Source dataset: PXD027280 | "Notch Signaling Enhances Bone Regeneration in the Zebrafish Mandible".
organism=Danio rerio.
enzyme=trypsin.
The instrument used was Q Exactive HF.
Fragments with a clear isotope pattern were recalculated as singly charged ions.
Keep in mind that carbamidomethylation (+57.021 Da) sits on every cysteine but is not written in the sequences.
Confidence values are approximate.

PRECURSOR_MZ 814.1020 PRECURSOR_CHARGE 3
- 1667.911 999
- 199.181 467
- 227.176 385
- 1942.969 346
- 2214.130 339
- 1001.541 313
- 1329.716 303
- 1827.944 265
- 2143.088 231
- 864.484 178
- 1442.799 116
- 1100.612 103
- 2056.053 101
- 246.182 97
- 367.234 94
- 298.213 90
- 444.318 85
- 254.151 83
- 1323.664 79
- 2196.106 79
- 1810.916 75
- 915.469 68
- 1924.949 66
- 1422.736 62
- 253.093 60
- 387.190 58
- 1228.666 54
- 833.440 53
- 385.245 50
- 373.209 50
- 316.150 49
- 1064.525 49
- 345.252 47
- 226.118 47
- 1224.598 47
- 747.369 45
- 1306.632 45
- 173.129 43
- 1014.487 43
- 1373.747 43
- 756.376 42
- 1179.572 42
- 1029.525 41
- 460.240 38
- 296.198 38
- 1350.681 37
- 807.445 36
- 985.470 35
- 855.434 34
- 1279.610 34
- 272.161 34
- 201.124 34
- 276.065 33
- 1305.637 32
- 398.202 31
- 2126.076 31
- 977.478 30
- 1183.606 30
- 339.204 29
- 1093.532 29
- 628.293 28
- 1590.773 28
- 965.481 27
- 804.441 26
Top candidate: LLASLDCPQLTQVHGFTDVVVK
Confidence in the match: 0.99
Alternative assignments: none
Modifications: only the fixed ones
Molecular formula: C109H178N28O33S
Mass error: +0.4 ppm
Explained intensity: 83%
Cleavages seen: 15 of 21
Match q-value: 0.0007
Protein match: Protein-glutamine gamma-glutamyltransferase K (tgm1l3, A0AC58IMK2)
Taxon: Danio rerio
Residues the ladder does not order: P8-Q9, G15-D18, V21-K22
Fragment annotation: 173.129 y3++; 199.181 a2+; 201.124 internal-SL; 226.118 internal-PQ; 227.176 b2+; 246.182 y2+; 254.151 internal-LAS-H2O; 272.161 internal-LAS; 276.065 internal-DC; 298.213 b3+; 316.150 internal-SLD; 339.204 internal-PQL; 345.252 y3+; 367.234 b4-H2O+; 385.245 b4+; 387.190 internal-ASLD; 444.318 y4+; 864.484 y8+; 1001.541 y9+; 1100.612 y10+; 1228.666 y11+; 1323.664 b12-NH3+; 1329.716 y12+; 1422.736 b13-NH3+; 1442.799 y13+; 1667.911 y15+; 1810.916 y16-NH3+; 1827.944 y16+; 1924.949 y17-H2O+; 1942.969 y17+; 2056.053 y18+; 2126.076 y19-NH3+; 2143.088 y19+; 2196.106 y20-H2O+; 2214.130 y20+